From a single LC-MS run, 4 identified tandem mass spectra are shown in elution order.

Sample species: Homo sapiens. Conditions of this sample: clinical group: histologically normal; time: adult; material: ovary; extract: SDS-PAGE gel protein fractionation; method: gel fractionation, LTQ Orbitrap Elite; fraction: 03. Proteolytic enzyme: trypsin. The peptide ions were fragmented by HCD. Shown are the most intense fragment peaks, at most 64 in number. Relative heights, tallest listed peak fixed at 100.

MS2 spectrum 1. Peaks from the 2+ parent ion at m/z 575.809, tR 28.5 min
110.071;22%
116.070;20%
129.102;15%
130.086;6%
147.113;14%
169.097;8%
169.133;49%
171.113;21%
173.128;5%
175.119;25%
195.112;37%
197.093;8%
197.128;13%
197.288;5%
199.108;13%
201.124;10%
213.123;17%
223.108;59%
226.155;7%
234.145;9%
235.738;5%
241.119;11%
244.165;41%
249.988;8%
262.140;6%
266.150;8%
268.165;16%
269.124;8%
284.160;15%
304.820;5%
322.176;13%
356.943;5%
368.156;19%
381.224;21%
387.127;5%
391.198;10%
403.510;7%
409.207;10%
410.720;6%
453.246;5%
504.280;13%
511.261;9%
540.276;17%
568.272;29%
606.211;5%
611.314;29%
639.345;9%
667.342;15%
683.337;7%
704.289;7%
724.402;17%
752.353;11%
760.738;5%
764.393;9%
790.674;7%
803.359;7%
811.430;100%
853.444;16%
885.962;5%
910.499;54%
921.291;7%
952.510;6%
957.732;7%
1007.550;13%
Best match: [Acetyl]-TPVSITEHPK - 99%
Annotation:
147.113 y1 +K
244.165 y2 +P
381.224 y3 +H
611.314 y5 +TE
724.402 y6 +I
811.430 y7 +S
910.499 y8 +V
1007.550 y9 +P
504.280 y9 2+
241.119 b2 +[Acetyl]-TP
129.102 y1-H2O
130.086 y1-NH3
226.155 y2-H2O
223.108 b2-H2O
322.176 b3-H2O
409.207 b4-H2O
116.070 a1
213.123 a2
169.133 PV-CO internal
173.128 SI-CO internal
197.128 PV internal
201.124 SI internal
266.150 PVS-H2O internal
284.160 PVS internal
368.156 TEH internal
110.071 imm H

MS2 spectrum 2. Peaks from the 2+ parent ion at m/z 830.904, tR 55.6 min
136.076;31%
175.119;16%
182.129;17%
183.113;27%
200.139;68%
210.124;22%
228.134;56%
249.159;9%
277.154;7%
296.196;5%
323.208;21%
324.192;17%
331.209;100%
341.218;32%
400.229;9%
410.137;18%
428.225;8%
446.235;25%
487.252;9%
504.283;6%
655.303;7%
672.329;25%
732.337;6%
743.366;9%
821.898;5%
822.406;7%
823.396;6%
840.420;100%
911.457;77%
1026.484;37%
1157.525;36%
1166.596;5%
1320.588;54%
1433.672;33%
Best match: QVIYMDAPAPEN[Deamidated]GVR - 99%
Annotation:
175.119 y1 +R
331.209 y3 +GV
446.235 y4 +N[Deamidated]
672.329 y6 +PE
743.366 y7 +A
840.420 y8 +P
911.457 y9 +A
1026.484 y10 +D
1157.525 y11 +M
1320.588 y12 +Y
1433.672 y13 +I
228.134 b2 +QV
341.218 b3 +I
504.283 b4 +Y
428.225 y4-H2O
655.303 y6-NH3
823.396 y8-NH3
210.124 b2-H2O
323.208 b3-H2O
324.192 b3-NH3
487.252 b4-NH3
732.337 b6-H2O
200.139 a2
821.898 p-H2O 2+
249.159 IY-CO internal
277.154 IY internal
410.137 YMD internal
136.076 imm Y
822.406 p-H2O 2+ 13C

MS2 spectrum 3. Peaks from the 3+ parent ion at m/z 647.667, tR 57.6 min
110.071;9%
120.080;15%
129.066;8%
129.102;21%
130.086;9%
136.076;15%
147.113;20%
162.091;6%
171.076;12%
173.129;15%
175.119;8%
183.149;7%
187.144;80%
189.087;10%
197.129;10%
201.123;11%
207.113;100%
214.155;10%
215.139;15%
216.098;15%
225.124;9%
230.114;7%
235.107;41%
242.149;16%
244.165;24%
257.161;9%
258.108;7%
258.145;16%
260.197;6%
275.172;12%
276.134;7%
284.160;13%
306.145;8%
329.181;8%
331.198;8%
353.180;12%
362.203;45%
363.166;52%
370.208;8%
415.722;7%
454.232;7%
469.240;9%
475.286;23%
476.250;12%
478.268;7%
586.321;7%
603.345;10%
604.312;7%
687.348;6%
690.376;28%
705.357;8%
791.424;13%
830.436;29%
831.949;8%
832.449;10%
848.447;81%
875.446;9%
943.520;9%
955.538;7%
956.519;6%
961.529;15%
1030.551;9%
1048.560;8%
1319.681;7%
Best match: SFQIQTSTSLGTSQISQK - 99%
Annotation:
147.113 y1 +K
275.172 y2 +Q
362.203 y3 +S
475.286 y4 +I
603.345 y5 +Q
690.376 y6 +S
791.424 y7 +T
848.447 y8 +G
961.529 y9 +L
1048.560 y10 +S
235.107 b2 +SF
363.166 b3 +Q
476.250 b4 +I
604.312 b5 +Q
705.357 b6 +T
129.102 y1-H2O
130.086 y1-NH3
257.161 y2-H2O
258.145 y2-NH3
586.321 y5-NH3
830.436 y8-H2O
415.722 y8-H2O 2+
943.520 y9-H2O
1030.551 y10-H2O
1319.681 y13-H2O
687.348 b6-H2O
207.113 a2
171.076 TS-H2O internal
173.129 SL-CO internal
189.087 TS internal
201.123 SL internal
214.155 QI-CO internal
216.098 SQ internal
230.114 QT internal
242.149 QI internal
276.134 FQ internal
329.181 SQI internal
370.208 QIQ internal
120.080 imm F

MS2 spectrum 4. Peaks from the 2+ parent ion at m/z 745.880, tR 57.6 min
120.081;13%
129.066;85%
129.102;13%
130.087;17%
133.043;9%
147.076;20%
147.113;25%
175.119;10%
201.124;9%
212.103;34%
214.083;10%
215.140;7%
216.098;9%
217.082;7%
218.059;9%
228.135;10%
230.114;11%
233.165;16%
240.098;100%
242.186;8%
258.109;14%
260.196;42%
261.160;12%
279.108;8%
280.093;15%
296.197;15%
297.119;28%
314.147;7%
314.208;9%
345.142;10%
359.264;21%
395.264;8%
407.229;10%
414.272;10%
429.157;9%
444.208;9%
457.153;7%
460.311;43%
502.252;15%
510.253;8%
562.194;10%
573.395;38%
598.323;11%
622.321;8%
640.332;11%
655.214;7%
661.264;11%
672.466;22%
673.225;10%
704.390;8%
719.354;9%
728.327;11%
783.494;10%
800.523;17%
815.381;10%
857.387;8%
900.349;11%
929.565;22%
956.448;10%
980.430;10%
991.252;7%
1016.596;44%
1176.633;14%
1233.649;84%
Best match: [Acetyl]-SQGC[Carbamidomethyl]SEQVLTVLK - 99%
Annotation:
147.113 y1 +K
260.196 y2 +L
359.264 y3 +V
460.311 y4 +T
573.395 y5 +L
672.466 y6 +V
800.523 y7 +Q
929.565 y8 +E
1016.596 y9 +S
1176.633 y10 +C[Carbamidomethyl]
1233.649 y11 +G
258.109 b2 +[Acetyl]-SQ
562.194 b5 +GC[Carbamidomethyl]S
129.102 y1-H2O
130.087 y1-NH3
242.186 y2-H2O
783.494 y7-NH3
240.098 b2-H2O
297.119 b3-H2O
457.153 b4-H2O
673.225 b6-H2O
900.349 b8-H2O
230.114 a2
201.124 TV internal
215.140 LT internal
217.082 SE internal
218.059 GC[Carbamidomethyl] internal
228.135 QV internal
296.197 VLT-H2O internal
314.208 VLT internal
345.142 SEQ internal
444.208 SEQV internal
133.043 imm C(cam)